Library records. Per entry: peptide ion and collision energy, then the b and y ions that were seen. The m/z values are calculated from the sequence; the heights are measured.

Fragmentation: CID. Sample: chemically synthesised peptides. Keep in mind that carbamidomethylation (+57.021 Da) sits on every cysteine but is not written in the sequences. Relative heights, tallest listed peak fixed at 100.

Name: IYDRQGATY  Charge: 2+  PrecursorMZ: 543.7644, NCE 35
[182.081, 30] y1;[277.155, 25] b2
[283.129, 60] y2;[338.674, 5] b5^2
[354.166, 5] y3;[367.185, 2] b6^2
[392.182, 12] b3;[402.704, 4] b7^2
[405.691, 9] y7^2;[411.187, 4] y4
[453.227, 100] b8^2;[487.222, 16] y8^2
[539.246, 2] y5;[548.283, 5] b4
[676.341, 18] b5;[695.347, 18] y6
[733.363, 14] b6;[804.400, 89] b7
[810.374, 88] y7;[905.448, 51] b8
[973.437, 16] y8

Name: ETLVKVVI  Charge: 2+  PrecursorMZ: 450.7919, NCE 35
[132.102, 41] y1;[231.170, 47] y2
[279.205, 3] y5^2;[286.176, 18] b5^2
[330.239, 12] y3;[335.747, 15] y6^2
[344.182, 6] b3;[385.245, 32] b7^2
[386.271, 3] y7^2;[443.250, 9] b4
[458.334, 100] y4;[557.402, 24] y5
[670.486, 35] y6;[769.482, 44] b7

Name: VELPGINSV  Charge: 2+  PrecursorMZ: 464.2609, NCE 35
[205.118, 6] y2;[229.118, 22] b2
[319.161, 65] y3;[342.202, 51] b3
[432.245, 4] y4;[439.255, 2] b4
[489.267, 3] y5;[586.320, 82] y6
[609.361, 100] b6;[699.404, 6] y7
[723.404, 7] b7;[810.436, 13] b8

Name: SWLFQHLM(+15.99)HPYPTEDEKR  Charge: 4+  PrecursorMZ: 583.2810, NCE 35
[183.099, 1] y4^3;[216.632, 2] y3^2
[274.119, 22] b2;[303.214, 3] y2
[378.852, 2] y9^3;[387.203, 4] b3
[432.257, 1] y3;[437.717, 8] y7^2
[473.550, 1] y11^3;[511.245, 3] y12^3
[519.249, 1] y8^2;[547.283, 3] y4
[556.931, 7] y13^3;[567.775, 40] y9^2
[595.280, 2] b14^3;[598.787, 2] b9^2
[599.618, 3] y14^3;[636.304, 1] y10^2
[648.640, 34] y15^3;[676.326, 2] y5
[686.335, 100] y16^3;[709.822, 2] y11^2
[728.845, 3] b11^2;[748.362, 2] y17^3
[766.364, 3] y12^2;[777.374, 1] y6
[834.894, 5] y13^2;[874.427, 12] y7
[892.417, 2] b14^2;[949.930, 8] b15^2

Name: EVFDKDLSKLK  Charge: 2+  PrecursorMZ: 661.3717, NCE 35
[229.118, 8] b2;[260.197, 15] y2
[376.187, 3] b3;[388.292, 6] y3
[416.269, 21] y7^2;[424.213, 2] b7^2
[473.782, 15] y8^2;[475.324, 13] y4
[491.214, 15] b4;[531.777, 2] b9^2
[547.316, 100] y9^2;[588.408, 80] y5
[596.850, 26] y10^2;[619.309, 9] b5
[703.435, 45] y6;[734.336, 21] b6
[831.530, 49] y7;[847.420, 8] b7
[934.452, 7] b8;[946.557, 24] y8
[1062.547, 15] b9;[1093.625, 21] y9
[1175.631, 21] b10;[1192.694, 1] y10

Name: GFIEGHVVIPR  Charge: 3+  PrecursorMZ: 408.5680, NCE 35
[205.097, 14] b2;[242.666, 1] y4^2
[272.172, 1] y2;[318.181, 6] b3
[370.690, 1] b7^2;[385.256, 2] y3
[389.240, 18] y7^2;[447.224, 2] b4
[453.761, 47] y8^2;[484.324, 1] y4
[504.245, 1] b5;[510.303, 100] y9^2

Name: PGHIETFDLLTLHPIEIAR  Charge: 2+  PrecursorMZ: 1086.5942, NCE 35
[359.240, 4] y3;[405.224, 3] b4
[488.283, 5] y4;[534.267, 8] b5
[601.367, 1] y5;[635.315, 5] b6
[638.393, 2] y11^2;[698.420, 79] y6
[782.383, 7] b7;[819.964, 1] y14^2
[835.478, 100] y7;[842.956, 1] b15^2
[884.486, 2] y15^2;[897.410, 27] b8
[907.478, 3] b16^2;[941.028, 7] y16^2
[948.562, 31] y8;[964.020, 1] b17^2
[999.538, 2] b18^2;[1009.557, 20] y17^2
[1010.494, 23] b9;[1038.068, 5] y18^2
[1049.610, 57] y9;[1123.578, 33] b10
[1162.694, 32] y10;[1224.626, 18] b11
[1275.778, 37] y11;[1337.710, 44] b12
[1390.805, 20] y12;[1474.769, 54] b13
[1537.874, 14] y13;[1571.822, 1] b14
[1638.921, 18] y14;[1684.906, 3] b15
[1767.964, 15] y15;[1813.948, 4] b16
[1881.048, 3] y16;[1927.032, 2] b17
[1998.069, 2] b18

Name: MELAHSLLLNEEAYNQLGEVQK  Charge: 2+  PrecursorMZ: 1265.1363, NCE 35
[374.240, 12] y3;[445.212, 3] b4
[503.282, 8] y4;[560.304, 51] y5
[582.270, 29] b5;[626.324, 3] b11^2
[669.302, 36] b6;[673.388, 29] y6
[704.341, 2] y12^2;[782.387, 42] b7
[801.446, 14] y7;[807.895, 3] b14^2
[874.447, 3] y15^2;[895.471, 92] b8
[915.489, 73] y8;[928.946, 3] b16^2
[930.989, 2] y16^2;[974.505, 3] y17^2
[985.488, 8] b17^2;[1008.555, 100] b9
[1013.999, 3] b18^2;[1043.034, 14] y18^2
[1078.553, 85] y9;[1122.598, 42] b10
[1128.054, 15] b20^2;[1135.095, 10] y20^2
[1149.590, 73] y10;[1192.083, 15] b21^2
[1199.616, 8] y21^2;[1251.640, 29] b11
[1278.632, 34] y11;[1380.683, 42] b12
[1407.675, 42] y12;[1451.720, 39] b13
[1521.718, 88] y13;[1614.783, 25] b14
[1634.802, 73] y14;[1728.826, 12] b15
[1747.886, 47] y15;[1856.885, 12] b16
[1860.970, 15] y16;[1948.002, 22] y17
[1969.969, 12] b17

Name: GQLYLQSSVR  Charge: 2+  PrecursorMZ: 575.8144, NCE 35
[175.119, 10] y1;[186.087, 19] b2
[274.187, 19] y2;[299.171, 33] b3
[361.219, 22] y3;[426.732, 2] y7^2
[448.251, 45] y4;[462.235, 29] b4
[483.274, 24] y8^2;[547.304, 16] y9^2
[689.394, 65] y6;[703.377, 25] b6
[790.409, 14] b7;[852.457, 100] y7
[877.441, 12] b8;[965.541, 66] y8
[976.510, 29] b9

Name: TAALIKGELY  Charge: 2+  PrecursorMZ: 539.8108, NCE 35
[173.092, 21] b2;[182.081, 28] y1
[244.129, 37] b3;[295.165, 31] y2
[299.700, 5] b6^2;[357.213, 43] b4
[392.732, 3] b8^2;[424.208, 2] y3
[449.274, 11] b9^2;[453.768, 14] y8^2
[470.297, 41] b5;[481.229, 18] y4
[489.287, 2] y9^2;[598.392, 14] b6
[609.324, 50] y5;[655.414, 2] b7
[722.408, 100] y6;[784.456, 40] b8
[835.492, 33] y7;[897.540, 86] b9
[906.529, 78] y8

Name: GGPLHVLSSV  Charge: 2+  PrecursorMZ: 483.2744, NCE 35
[205.118, 26] y2;[212.103, 2] b3
[292.150, 32] y3;[325.187, 2] b4
[337.703, 1] b7^2;[381.219, 3] b8^2
[405.234, 7] y4;[424.735, 30] b9^2
[426.253, 31] y8^2;[454.764, 2] y9^2
[462.246, 15] b5;[504.303, 7] y5
[561.314, 14] b6;[641.362, 9] y6
[674.398, 100] b7;[754.446, 2] y7
[761.430, 48] b8;[848.462, 24] b9
[851.499, 2] y8

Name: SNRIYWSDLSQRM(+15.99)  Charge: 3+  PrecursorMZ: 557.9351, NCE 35
[166.053, 14] y1;[225.610, 2] y3^2
[269.126, 4] y4^2;[317.669, 2] b5^2
[322.154, 12] y2;[325.668, 11] y5^2
[358.183, 3] b3;[383.182, 7] y6^2
[410.709, 25] b6^2;[426.698, 16] y7^2
[450.213, 35] y3;[454.225, 17] b7^2
[471.267, 12] b4;[511.738, 52] b8^2
[519.737, 24] y8^2;[537.245, 100] y4
[568.280, 34] b9^2;[601.269, 6] y9^2
[611.796, 21] b10^2;[634.331, 15] b5
[650.329, 20] y5;[657.811, 3] y10^2
[675.826, 9] b11^2;[735.862, 6] y11^2
[753.876, 34] b12^2;[765.356, 18] y6
[792.883, 4] y12^2;[820.410, 14] b6
[852.388, 14] y7;[907.442, 7] b7
[1022.469, 11] b8;[1038.467, 1] y8
[1135.553, 2] b9

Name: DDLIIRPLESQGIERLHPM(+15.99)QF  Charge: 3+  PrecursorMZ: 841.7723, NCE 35
[294.145, 1] y2;[441.180, 1] y3
[538.233, 14] y4;[675.292, 2] y5
[725.899, 1] b13^2;[726.414, 2] b6
[729.862, 2] y12^2;[788.376, 2] y6
[823.467, 7] b7;[868.471, 4] b15^2
[899.451, 1] y15^2;[925.013, 7] b16^2
[936.551, 4] b8;[993.542, 100] b17^2
[1034.044, 3] y17^2;[1042.068, 2] b18^2
[1065.594, 3] b9;[1073.520, 2] y8
[1090.586, 1] y18^2;[1115.586, 5] b19^2
[1179.615, 1] b20^2

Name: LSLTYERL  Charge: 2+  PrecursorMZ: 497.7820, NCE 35
[201.123, 30] b2;[288.203, 9] y2
[314.207, 4] b3;[397.724, 53] y6^2
[415.255, 31] b4;[417.246, 36] y3
[432.235, 46] b7^2;[441.240, 7] y7^2
[578.318, 7] b5;[580.309, 78] y4
[681.357, 100] y5;[707.361, 2] b6
[794.441, 79] y6;[863.462, 10] b7
[881.473, 19] y7